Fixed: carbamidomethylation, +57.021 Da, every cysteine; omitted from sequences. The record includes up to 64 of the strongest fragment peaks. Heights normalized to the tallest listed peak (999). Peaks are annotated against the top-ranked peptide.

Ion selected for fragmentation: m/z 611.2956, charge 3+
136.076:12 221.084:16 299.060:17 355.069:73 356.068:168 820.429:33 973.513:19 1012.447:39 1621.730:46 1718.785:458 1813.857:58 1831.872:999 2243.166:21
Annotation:
820.429	y(8)
1621.730	y(14)
1718.785	y(15) +P
1012.447	b(8)
1831.872	parent
136.076	immonium Y
Call: LPCIYLVDSGGAYLPR plus a calcium ion in place of two protons (+37.947 Da), site not determined
Confidence in the match: low, 40%
Observed mass: 1830.865 Da

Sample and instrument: The sample comes from Homo sapiens. Conditions of this sample: strain: Jurkat T cells with Raji B cells; material: cell lysate; extract: Strep-Tactin affinity purification of PD-1 complexes. Digested with trypsin. Measurements were performed with Orbitrap Fusion Lumos as the instrument. Charge deconvolution was applied to those fragments whose charge was readable.